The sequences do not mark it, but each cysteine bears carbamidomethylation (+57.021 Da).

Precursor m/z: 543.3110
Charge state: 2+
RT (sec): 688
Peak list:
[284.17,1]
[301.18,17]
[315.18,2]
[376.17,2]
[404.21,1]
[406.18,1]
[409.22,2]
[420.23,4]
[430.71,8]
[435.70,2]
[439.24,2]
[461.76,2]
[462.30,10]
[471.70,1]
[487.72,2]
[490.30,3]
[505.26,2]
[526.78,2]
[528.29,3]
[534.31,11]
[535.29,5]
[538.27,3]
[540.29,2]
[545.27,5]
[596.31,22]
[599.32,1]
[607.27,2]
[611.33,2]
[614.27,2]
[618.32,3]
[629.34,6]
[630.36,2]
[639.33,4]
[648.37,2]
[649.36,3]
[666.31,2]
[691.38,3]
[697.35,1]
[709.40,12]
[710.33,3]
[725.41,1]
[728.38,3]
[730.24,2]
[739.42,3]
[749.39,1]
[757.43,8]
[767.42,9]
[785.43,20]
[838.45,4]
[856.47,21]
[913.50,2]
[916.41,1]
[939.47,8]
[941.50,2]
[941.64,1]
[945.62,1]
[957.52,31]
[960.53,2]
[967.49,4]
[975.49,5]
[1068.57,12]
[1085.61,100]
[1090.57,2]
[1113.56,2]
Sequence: KTFIGTHPGK
Reliability: 99%
Other possibilities: none close
Modified residues: none | Chemical formula: C50H80N14O13 | Theoretical neutral mass: 1084.6029 Da | Mass error: +4.2 ppm | Protein match: TonB-dependent transporter Oar-like beta-barrel domain-containing protein (Fjoh_3841, A5FD66) | Protein positions: 257-266 | Taxon: Flavobacterium johnsoniae | Order taken from the database: G5-T6, P8-K10
Ion assignments:
m/z 1085.61: precursor
m/z 957.52: y9
m/z 596.31: y6
m/z 856.47: y8
m/z 785.43: b7
m/z 301.18: y3
m/z 709.40: y7
m/z 767.42: b7-H2O
m/z 757.43: a7
m/z 838.45: y8-H2O
m/z 420.23: y8-NH3^2
m/z 490.30: b4
m/z 691.38: y7-H2O
m/z 630.36: b6-H2O
m/z 648.37: b6
m/z 409.22: int(IGTH)

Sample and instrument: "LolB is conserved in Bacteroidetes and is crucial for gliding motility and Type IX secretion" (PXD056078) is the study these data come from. The sample comes from Flavobacterium johnsoniae. The protein sample was treated with trypsin for digestion. Source instrument: timsTOF Pro.